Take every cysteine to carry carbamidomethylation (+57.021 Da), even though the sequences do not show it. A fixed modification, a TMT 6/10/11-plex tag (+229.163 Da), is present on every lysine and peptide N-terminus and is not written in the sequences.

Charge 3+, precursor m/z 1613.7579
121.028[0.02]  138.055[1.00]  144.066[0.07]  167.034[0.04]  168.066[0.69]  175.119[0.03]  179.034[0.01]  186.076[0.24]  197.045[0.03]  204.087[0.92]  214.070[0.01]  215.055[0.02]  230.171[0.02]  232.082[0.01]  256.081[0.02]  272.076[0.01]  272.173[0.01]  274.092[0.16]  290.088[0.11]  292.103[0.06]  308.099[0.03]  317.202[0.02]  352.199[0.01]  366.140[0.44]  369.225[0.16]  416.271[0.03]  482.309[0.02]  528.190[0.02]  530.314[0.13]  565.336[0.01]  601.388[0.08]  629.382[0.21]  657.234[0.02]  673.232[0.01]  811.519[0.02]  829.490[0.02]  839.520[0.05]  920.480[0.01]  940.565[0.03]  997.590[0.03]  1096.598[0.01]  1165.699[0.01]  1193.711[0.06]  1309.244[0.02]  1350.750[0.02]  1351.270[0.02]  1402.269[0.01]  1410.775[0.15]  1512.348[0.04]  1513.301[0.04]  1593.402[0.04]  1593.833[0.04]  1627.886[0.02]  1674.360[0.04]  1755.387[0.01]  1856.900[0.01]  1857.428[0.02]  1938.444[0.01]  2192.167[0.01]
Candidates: unassigned
Measured neutral mass: 4838.252 Da

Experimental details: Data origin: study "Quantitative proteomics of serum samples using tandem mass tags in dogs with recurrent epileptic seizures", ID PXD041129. Organism: Canis lupus. The sample was digested using trypsin. Tandem mass spectra were obtained on Q Exactive.